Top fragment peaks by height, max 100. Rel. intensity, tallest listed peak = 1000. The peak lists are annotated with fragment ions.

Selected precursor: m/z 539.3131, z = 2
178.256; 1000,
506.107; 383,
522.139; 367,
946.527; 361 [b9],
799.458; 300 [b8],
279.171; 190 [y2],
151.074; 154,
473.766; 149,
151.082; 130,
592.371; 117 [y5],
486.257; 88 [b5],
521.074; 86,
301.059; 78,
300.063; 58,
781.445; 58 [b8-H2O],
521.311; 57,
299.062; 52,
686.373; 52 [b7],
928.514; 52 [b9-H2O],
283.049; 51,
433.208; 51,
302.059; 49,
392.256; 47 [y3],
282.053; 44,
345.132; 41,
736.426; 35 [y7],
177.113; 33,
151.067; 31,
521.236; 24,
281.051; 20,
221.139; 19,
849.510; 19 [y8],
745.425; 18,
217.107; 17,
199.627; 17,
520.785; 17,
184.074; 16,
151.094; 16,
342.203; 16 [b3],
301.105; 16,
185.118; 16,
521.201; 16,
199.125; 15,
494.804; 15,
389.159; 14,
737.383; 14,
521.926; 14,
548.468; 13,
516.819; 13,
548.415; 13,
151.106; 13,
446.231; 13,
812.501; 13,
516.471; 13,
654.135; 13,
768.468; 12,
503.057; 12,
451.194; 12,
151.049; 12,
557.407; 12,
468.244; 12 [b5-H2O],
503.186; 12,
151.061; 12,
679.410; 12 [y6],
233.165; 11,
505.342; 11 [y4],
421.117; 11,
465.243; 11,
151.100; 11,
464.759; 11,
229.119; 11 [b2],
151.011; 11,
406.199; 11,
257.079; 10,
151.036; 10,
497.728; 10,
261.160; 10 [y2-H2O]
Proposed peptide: EVIGSSLLFI
How sure: confident, 99%
Next best: none close
Modified residues: none
Formula: C51H84N10O15
Explained intensity: 29%
Bonds covered: 8 of 9
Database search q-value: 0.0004
Observed mass: 1076.612 Da
Residues the ladder does not order: E1-V2

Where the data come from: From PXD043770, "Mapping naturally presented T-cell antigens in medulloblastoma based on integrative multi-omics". This one is from Homo sapiens. Conditions of this sample: material: brain tumor tissue; clinical group: medulloblastoma; extract: HLA class I immunoprecipitation (W6/32). Data were acquired on peptides that had not been treated with a protease. MS instrument: Orbitrap Fusion Lumos | fragmentation: CID.